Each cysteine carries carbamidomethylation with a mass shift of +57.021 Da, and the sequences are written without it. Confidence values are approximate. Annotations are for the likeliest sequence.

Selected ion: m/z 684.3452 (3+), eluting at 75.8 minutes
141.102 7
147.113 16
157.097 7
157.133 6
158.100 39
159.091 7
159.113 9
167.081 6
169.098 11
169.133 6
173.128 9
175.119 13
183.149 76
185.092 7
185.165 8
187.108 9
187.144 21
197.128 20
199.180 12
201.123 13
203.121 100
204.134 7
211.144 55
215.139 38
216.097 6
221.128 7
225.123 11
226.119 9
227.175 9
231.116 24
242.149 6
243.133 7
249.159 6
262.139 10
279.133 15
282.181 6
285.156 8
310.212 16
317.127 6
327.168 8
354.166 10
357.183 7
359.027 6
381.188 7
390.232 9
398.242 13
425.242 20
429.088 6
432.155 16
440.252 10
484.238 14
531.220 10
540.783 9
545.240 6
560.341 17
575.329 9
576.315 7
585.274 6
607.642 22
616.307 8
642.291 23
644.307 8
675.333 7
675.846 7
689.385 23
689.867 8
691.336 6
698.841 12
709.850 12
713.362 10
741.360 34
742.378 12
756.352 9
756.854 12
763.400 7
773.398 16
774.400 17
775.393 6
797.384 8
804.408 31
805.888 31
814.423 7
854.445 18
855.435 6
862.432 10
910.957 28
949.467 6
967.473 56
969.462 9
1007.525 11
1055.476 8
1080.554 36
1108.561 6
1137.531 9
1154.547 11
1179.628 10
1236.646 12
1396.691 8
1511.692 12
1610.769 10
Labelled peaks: 147.113: y1, 262.139: y2, 390.232: y3, 560.341: y5, 689.385: y6, 804.408: y7, 967.473: y8, 484.238: y8 2+, 1080.554: y9, 540.783: y9 2+, 1179.628: y10, 1236.646: y11, 698.841: y12 2+, 1511.692: y13, 756.352: y13 2+, 1610.769: y14, 805.888: y14 2+, 862.432: y15 2+, 910.957: y16 2+, 607.642: y16 3+, 231.116: b2, 187.108: y3-NH3 2+, 949.467: y8-H2O, 203.121: a2, 310.212: internal VPI, 317.127: internal CGV, 425.242: internal PIVD, 432.155: internal VDCG, 642.291: internal PIVDCG, 756.854: y13 2+ isotope
Potential peptides:
1. MVPIVDCGVIYDEGLKDK - 0.99
Modified residues: only the fixed ones; Precursor error: +1.1 ppm; Explained intensity: 42%; Cleavages seen: 15 of 17; Protein: malate dehydrogenase (GL50803_003331, E2RU65); Residues: 192-209; Taxon: Giardia intestinalis; Observed mass: 2050.014 Da; Order not shown by the fragments: M1-V2, G14-L15

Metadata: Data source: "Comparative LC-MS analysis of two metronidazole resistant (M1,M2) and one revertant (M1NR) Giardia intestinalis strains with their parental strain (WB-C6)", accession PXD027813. The biological material was derived from Giardia lamblia ATCC 50803. Experimental condition: material: trophozoite cells; medium: TYI-S-33; strain: WB-C6; genotype: parental, metronidazole sensitive. The proteins were cleaved with trypsin. Mass spectrometer: Q Exactive Plus. Fragmentation method: HCD.